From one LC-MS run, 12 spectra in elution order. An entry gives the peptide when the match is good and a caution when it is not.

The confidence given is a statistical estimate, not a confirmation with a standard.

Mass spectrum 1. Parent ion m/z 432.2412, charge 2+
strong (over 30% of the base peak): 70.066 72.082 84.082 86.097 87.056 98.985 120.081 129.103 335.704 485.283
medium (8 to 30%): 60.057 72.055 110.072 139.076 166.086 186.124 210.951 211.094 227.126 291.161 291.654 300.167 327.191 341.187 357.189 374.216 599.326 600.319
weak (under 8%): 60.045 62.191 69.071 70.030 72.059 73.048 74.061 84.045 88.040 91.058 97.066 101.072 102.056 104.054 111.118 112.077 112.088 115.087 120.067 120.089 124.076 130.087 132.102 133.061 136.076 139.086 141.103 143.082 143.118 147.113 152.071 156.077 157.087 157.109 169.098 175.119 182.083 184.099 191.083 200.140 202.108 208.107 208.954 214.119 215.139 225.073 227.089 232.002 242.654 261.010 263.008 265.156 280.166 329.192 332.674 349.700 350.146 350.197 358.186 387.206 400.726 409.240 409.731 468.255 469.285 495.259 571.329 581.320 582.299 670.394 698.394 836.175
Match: REAKNVF
Estimated confidence: weak
Next best: none in contention
Marked peaks: y_1 at 166.086 | y_2 at 265.156 | b_3 at 357.189 | b_4 at 485.283 | b_5 at 599.326 | b_5^2+ at 300.167 | b_6 at 698.394 | b_6^2+ at 349.700 | b_4-NH3 at 468.255 | b_5-H2O at 581.320 | b_5-NH3 at 582.299 | b_5-H2O^2+ at 291.161 | b_5-NH3^2+ at 291.654 | b_6-NH3^2+ at 341.187 | a_3 at 329.192 | a_5 at 571.329 | Imm-V at 72.082 | Imm-E-H2O at 84.045 | Imm-K-NH3 at 84.082 | Imm-N at 87.056 | Imm-E at 102.056 | Imm-R-NH3 at 112.088 | Imm-F at 120.081

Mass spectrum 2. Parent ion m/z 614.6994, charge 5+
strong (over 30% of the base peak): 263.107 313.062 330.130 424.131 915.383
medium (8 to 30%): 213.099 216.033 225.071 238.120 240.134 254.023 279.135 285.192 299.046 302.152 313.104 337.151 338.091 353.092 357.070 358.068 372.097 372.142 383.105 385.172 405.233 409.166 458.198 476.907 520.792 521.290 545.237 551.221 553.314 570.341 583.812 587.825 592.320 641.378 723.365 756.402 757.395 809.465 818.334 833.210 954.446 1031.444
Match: KQKNAPAAPAPATDQPKTDSHPSGESSSAGH
Estimated confidence: weak
Next best: none in contention
Marked peaks: y_2 at 213.099 | y_5 at 458.198 | y_6 at 545.237 | y_9 at 818.334 | y_10 at 915.383 | b_5 at 570.341 | b_8 at 809.465 | b_8^2+ at 405.233 | b_2-NH3 at 240.134 | b_5-NH3 at 553.314 | int. PATD at 385.172

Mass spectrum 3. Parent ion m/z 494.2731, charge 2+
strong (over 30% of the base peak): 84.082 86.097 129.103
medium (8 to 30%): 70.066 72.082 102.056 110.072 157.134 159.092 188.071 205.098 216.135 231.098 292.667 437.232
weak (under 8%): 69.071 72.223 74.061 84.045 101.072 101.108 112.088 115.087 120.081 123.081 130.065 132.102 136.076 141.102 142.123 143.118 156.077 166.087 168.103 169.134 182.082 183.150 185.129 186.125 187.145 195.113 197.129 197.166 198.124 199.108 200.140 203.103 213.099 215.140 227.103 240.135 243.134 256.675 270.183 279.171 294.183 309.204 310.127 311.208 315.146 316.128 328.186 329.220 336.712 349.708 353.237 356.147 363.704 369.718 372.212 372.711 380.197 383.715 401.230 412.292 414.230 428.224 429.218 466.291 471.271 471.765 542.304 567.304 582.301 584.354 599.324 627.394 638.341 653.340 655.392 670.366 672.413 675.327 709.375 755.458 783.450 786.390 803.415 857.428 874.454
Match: LAKRDAQW
Estimated confidence: very strong
Next best: none in contention
Mods: none | Cleavages seen: 6 of 7 | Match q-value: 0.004
Marked peaks: y_1 at 205.098 | y_5 at 675.327 | y_6 at 803.415 | y_7 at 874.454 | b_2 at 185.129 | b_5 at 584.354 | b_6 at 655.392 | b_7 at 783.450 | y_2-H2O at 315.146 | y_2-NH3 at 316.128 | y_6-NH3 at 786.390 | y_7-NH3 at 857.428 | y_7-NH3^2+ at 429.218 | b_7-NH3^2+ at 383.715 | a_2 at 157.134 | a_6 at 627.394 | a_7 at 755.458 | int. AKRD at 471.271 | Imm-Q-NH3 at 84.045 | Imm-K-NH3 at 84.082 | Imm-L/I at 86.097 | Imm-Q at 101.072 | Imm-K at 101.108 | Imm-R-NH3 at 112.088 | Imm-W at 159.092

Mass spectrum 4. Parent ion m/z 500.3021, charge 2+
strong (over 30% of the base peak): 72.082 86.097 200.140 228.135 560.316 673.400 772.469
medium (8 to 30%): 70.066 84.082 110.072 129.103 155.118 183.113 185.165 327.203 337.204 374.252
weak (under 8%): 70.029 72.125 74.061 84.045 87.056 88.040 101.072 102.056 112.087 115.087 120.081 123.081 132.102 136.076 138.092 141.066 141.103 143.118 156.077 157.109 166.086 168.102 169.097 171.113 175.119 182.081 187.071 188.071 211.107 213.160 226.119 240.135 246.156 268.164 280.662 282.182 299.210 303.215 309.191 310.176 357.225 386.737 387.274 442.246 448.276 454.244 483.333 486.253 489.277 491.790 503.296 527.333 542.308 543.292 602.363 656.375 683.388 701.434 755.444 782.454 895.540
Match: NLVLGEKRA
Estimated confidence: strong
Next best: none in contention
Mods: none | Cleavages seen: 6 of 8
Marked peaks: y_2 at 246.156 | y_3 at 374.252 | y_4 at 503.296 | y_5 at 560.316 | y_5^2+ at 280.662 | y_6 at 673.400 | y_6^2+ at 337.204 | y_7 at 772.469 | y_7^2+ at 386.737 | b_2 at 228.135 | b_3 at 327.203 | y_3-NH3 at 357.225 | y_5-H2O at 542.308 | y_5-NH3 at 543.292 | y_6-NH3 at 656.375 | y_7-NH3 at 755.444 | b_2-NH3 at 211.107 | b_3-H2O at 309.191 | b_3-NH3 at 310.176 | a_1 at 87.056 | a_2 at 200.140 | a_3 at 299.210 | precursor-NH3^2+ at 491.790 | int. LG-CO at 143.118 | int. LG at 171.113 | int. LV-CO at 185.165 | int. GE at 187.071 | int. LV at 213.160 | Imm-V at 72.082 | Imm-E-H2O at 84.045 | Imm-K-NH3 at 84.082 | Imm-L/I at 86.097 | Imm-E at 102.056 | Imm-R-NH3 at 112.087

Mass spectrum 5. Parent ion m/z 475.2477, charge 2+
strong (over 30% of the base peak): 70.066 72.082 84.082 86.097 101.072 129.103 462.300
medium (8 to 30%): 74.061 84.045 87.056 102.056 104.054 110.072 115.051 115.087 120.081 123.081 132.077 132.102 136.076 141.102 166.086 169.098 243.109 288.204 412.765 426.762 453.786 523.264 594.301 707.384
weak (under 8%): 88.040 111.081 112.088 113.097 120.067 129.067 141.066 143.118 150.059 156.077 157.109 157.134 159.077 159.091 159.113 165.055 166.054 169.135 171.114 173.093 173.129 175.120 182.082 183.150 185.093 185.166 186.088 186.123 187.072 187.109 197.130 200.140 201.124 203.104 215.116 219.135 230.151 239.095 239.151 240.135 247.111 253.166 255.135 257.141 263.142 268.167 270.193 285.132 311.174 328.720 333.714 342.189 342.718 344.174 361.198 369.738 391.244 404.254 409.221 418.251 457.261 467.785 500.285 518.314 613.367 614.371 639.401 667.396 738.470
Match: GGQLANRSF
Estimated confidence: strong
Next best: none in contention
Mods: none | Cleavages seen: 6 of 8 | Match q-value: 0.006
Marked peaks: y_1 at 166.086 | y_3 at 409.221 | y_4 at 523.264 | y_5 at 594.301 | y_6 at 707.384 | b_2 at 115.051 | b_3 at 243.109 | a_2 at 87.056 | a_3 at 215.116 | int. ANR at 342.189 | Imm-Q-NH3 at 84.045 | Imm-L/I at 86.097 | Imm-Q at 101.072 | Imm-R-NH3 at 112.088 | Imm-F at 120.081

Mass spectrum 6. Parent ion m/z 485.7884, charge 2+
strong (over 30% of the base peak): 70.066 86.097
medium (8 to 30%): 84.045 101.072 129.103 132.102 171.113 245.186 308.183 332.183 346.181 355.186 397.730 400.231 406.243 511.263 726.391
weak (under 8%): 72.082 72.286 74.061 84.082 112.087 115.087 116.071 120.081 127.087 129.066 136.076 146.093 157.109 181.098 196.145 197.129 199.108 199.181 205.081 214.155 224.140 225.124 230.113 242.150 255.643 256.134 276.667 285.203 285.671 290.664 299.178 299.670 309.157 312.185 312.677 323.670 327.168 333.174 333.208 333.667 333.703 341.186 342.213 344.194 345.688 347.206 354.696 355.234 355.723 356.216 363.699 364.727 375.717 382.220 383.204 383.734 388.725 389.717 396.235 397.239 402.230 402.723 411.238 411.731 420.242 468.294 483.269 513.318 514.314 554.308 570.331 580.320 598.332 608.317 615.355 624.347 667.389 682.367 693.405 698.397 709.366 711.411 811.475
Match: RKDPTQLL
Estimated confidence: strong
Next best: none in contention
Mods: none | Cleavages seen: 5 of 7 | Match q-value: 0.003
Marked peaks: y_1 at 132.102 | y_2 at 245.186 | b_2 at 285.203 | b_3 at 400.231 | b_5 at 598.332 | b_5^2+ at 299.670 | b_6 at 726.391 | b_6^2+ at 363.699 | b_7^2+ at 420.242 | y_3-H2O at 355.234 | y_3-NH3 at 356.216 | b_3-H2O at 382.220 | b_3-NH3 at 383.204 | b_5-H2O at 580.320 | b_5-H2O^2+ at 290.664 | b_6-NH3 at 709.366 | b_6-H2O^2+ at 354.696 | b_6-NH3^2+ at 355.186 | b_7-H2O^2+ at 411.238 | b_7-NH3^2+ at 411.731 | a_6 at 698.397 | int. PT-CO at 171.113 | int. PT-H2O at 181.098 | int. PT at 199.108 | int. QL-CO at 214.155 | int. TQ at 230.113 | int. QL at 242.150 | int. PTQ-H2O at 309.157 | int. PTQ at 327.168 | int. KDP at 341.186 | Imm-P at 70.066 | Imm-T at 74.061 | Imm-Q-NH3 at 84.045 | Imm-K-NH3 at 84.082 | Imm-L/I at 86.097 | Imm-Q at 101.072 | Imm-R-NH3 at 112.087

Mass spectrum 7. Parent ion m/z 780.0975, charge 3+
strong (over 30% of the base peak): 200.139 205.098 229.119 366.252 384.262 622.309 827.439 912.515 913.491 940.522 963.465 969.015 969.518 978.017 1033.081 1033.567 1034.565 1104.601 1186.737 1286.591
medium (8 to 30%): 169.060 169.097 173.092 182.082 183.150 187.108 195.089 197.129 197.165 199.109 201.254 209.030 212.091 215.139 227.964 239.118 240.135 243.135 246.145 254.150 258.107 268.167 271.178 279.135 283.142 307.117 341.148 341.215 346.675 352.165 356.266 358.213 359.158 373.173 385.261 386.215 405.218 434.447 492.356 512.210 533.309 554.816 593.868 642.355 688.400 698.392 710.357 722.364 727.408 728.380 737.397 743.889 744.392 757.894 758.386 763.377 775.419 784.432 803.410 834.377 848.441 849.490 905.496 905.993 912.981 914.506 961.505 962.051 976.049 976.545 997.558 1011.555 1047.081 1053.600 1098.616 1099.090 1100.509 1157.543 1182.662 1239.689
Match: AAKLEEAARVKQEREQLAANL
Estimated confidence: strong
Next best: none in contention
Mods: none | Cleavages seen: 11 of 20 | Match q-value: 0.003
Marked peaks: y_2 at 246.145 | y_8 at 914.506 | y_16^2+ at 913.491 | y_17^2+ at 978.017 | y_18^2+ at 1034.565 | y_19^2+ at 1098.616 | b_3 at 271.178 | b_4 at 384.262 | b_6 at 642.355 | b_8 at 784.432 | b_9 at 940.522 | b_17^2+ at 976.049 | b_18^2+ at 1011.555 | b_19^2+ at 1047.081 | y_2-NH3 at 229.119 | y_17-H2O^2+ at 969.015 | y_17-NH3^2+ at 969.518 | b_3-NH3 at 254.150 | b_4-H2O at 366.252 | a_4 at 356.266 | b_17^2+ isotope at 976.545

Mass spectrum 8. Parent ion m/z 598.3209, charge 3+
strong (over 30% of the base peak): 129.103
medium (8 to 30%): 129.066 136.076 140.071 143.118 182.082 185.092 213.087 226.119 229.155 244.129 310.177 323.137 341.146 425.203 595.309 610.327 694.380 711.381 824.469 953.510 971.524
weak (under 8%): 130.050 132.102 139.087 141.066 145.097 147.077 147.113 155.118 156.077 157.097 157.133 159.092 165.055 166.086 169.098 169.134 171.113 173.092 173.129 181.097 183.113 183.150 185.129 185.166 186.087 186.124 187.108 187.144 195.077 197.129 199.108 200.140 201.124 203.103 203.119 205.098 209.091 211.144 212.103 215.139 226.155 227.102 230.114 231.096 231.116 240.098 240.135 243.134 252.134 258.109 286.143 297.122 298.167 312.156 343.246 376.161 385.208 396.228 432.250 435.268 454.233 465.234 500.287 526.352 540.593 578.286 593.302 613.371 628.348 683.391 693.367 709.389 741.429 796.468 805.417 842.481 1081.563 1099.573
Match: ETQLRTIEQVGLDKY
Estimated confidence: very strong
Next best: none in contention
Mods: none | Cleavages seen: 9 of 14 | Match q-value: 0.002
Marked peaks: y_1 at 182.082 | y_2 at 310.177 | y_3 at 425.203 | y_5 at 595.309 | y_6 at 694.380 | b_2 at 231.096 | b_5 at 628.348 | b_7 at 842.481 | b_8 at 971.524 | b_9 at 1099.573 | y_2-NH3^2+ at 147.077 | y_5-NH3 at 578.286 | y_7-NH3 at 805.417 | y_12-NH3^2+ at 709.389 | b_2-H2O at 213.087 | b_3-H2O at 341.146 | b_4-H2O at 454.233 | b_5-H2O at 610.327 | b_6-H2O at 711.381 | b_7-H2O at 824.469 | b_8-H2O at 953.510 | b_9-H2O at 1081.563 | a_2 at 203.103 | int. GLD at 286.143 | int. VGLD at 385.208 | int. RTIE at 500.287 | Imm-Y at 136.076

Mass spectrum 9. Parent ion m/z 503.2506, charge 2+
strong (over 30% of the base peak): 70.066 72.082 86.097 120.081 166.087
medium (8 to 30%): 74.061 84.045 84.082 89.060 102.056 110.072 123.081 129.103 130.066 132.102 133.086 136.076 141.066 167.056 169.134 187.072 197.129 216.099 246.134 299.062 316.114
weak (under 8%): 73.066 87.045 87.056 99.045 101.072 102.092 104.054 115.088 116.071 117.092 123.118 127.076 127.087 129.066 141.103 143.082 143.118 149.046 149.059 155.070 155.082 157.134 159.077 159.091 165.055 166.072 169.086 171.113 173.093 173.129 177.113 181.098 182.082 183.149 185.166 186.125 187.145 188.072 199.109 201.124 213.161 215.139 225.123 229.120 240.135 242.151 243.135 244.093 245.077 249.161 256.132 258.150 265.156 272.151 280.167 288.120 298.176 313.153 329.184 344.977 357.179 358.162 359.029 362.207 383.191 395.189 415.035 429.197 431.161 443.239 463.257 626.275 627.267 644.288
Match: ADELNTPVF
Estimated confidence: strong
Next best: none in contention
Mods: none | Cleavages seen: 7 of 8 | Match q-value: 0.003
Marked peaks: y_1 at 166.087 | y_2 at 265.156 | y_3 at 362.207 | y_4 at 463.257 | b_2 at 187.072 | b_3 at 316.114 | b_4 at 429.197 | b_6 at 644.288 | b_6-H2O at 626.275 | b_6-NH3 at 627.267 | a_2 at 159.077 | a_3 at 288.120 | int. PV-CO at 169.134 | int. TP-CO at 171.113 | int. TP-H2O at 181.098 | int. PV at 197.129 | int. TP at 199.109 | int. EL-CO at 215.139 | int. NT at 216.099 | int. EL-H2O at 225.123 | int. EL at 243.135 | int. DE at 245.077 | int. TPV-H2O at 280.167 | int. TPV at 298.176 | int. NTP at 313.153 | int. LNT at 329.184 | int. ELN at 357.179 | int. DEL at 358.162 | Imm-P at 70.066 | Imm-V at 72.082 | Imm-T at 74.061 | Imm-E-H2O at 84.045 | Imm-L/I at 86.097 | Imm-N at 87.056 | Imm-E at 102.056 | Imm-F at 120.081

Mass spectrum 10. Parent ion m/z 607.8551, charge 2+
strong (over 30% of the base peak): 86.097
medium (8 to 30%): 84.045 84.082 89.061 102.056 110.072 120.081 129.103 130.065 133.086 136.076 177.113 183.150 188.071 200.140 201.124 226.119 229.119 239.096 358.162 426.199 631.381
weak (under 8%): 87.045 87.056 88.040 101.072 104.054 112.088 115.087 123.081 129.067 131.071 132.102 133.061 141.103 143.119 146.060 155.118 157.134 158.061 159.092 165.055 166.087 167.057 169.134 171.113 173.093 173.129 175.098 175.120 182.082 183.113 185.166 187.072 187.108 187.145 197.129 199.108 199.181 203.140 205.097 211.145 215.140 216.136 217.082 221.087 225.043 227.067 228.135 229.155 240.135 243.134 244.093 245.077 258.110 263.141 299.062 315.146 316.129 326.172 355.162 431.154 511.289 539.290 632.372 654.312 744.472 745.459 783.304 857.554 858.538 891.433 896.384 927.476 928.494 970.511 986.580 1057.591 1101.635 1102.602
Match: LDELITRELL
Estimated confidence: very strong
Next best: none in contention
Mods: none | Cleavages seen: 7 of 9 | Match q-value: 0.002
Marked peaks: y_1 at 132.102 | y_5 at 631.381 | y_6 at 744.472 | y_7 at 857.554 | y_8 at 986.580 | y_9 at 1101.635 | b_2 at 229.119 | b_3 at 358.162 | b_8 at 970.511 | a_2 at 201.124 | Imm-E-H2O at 84.045 | Imm-L/I at 86.097 | Imm-D at 88.040 | Imm-E at 102.056 | Imm-R-NH3 at 112.088

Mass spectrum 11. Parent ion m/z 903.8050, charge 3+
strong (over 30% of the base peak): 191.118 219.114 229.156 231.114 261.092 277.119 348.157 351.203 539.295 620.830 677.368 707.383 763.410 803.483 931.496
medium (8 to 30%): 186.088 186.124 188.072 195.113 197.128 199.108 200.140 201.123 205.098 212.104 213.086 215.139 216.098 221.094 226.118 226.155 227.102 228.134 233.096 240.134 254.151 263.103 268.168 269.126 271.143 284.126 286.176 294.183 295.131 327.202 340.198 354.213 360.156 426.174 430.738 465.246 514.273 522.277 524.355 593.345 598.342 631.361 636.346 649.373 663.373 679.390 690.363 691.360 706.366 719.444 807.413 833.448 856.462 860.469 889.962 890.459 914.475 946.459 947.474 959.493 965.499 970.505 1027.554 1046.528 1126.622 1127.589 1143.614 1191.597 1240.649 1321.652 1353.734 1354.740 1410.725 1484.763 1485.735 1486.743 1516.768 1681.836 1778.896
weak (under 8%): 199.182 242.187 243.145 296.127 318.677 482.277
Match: [Gln->pyro-Glu]-QIPAGKANPAPPVGPSLGQHGVNIMEF
Estimated confidence: strong
Next best: none in contention
Mods: cyclisation to pyroglutamate on the N-terminus | Cleavages seen: 9 of 26 | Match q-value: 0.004
Marked peaks: y_2 at 295.131 | y_3 at 426.174 | y_8 at 946.459 | y_14 at 1485.735 | y_16 at 1681.836 | y_17 at 1778.896 | y_17^2+ at 889.962 | b_7 at 649.373 | b_8 at 763.410 | b_9 at 860.469 | b_9^2+ at 430.738 | b_10 at 931.496 | y_2-H2O at 277.119 | y_19-NH3^2+ at 965.499 | b_7-H2O at 631.361 | b_10-NH3 at 914.475 | b_21-H2O^2+ at 970.505 | a_2 at 197.128 | a_3 at 294.183 | int. PAG at 226.118 | int. PVG at 254.151 | int. GVN at 271.143 | int. PPVG at 351.203 | int. PAGK at 354.213 | int. PAGKAN at 539.295 | y_17^2+ isotope at 890.459 | y_14 isotope at 1486.743

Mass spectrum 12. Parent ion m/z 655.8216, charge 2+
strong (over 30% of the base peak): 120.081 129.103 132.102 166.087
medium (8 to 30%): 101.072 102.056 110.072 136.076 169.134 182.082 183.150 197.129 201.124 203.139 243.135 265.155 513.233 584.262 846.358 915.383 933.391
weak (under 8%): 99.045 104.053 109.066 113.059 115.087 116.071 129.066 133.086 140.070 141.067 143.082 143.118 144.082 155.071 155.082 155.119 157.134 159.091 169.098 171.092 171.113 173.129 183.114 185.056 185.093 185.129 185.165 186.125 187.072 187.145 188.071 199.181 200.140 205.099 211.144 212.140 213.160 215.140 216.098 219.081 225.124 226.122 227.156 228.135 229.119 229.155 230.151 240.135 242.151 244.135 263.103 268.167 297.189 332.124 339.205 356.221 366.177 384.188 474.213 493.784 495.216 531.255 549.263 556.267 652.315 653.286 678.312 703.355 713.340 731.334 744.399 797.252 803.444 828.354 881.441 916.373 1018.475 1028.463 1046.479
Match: [Gln->pyro-Glu]-QGSKEAFDSLVF
Estimated confidence: strong
Next best: none in contention
Mods: cyclisation to pyroglutamate on the N-terminus | Cleavages seen: 8 of 11 | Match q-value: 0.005
Marked peaks: y_1 at 166.087 | y_2 at 265.155 | b_4 at 384.188 | b_5 at 513.233 | b_6 at 584.262 | b_7 at 731.334 | b_7^2+ at 366.177 | b_8 at 846.358 | b_9 at 933.391 | b_10 at 1046.479 | b_5-H2O at 495.216 | b_8-H2O at 828.354 | b_9-H2O at 915.383 | b_9-NH3 at 916.373 | b_10-H2O at 1028.463 | a_2 at 141.067 | Imm-Q at 101.072 | Imm-E at 102.056 | Imm-F at 120.081

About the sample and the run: The sample is from Nitrospira moscoviensis. Conditions of this sample: strain: M-1; genome: NZ_CP011801.1; material: cells; medium: NOB mineral salts medium with nitrite; setting: membrane bioreactor, steady state; extract: membrane protein fraction (DDM solubilised). enzyme=chymotrypsin. Spectra from Q Exactive.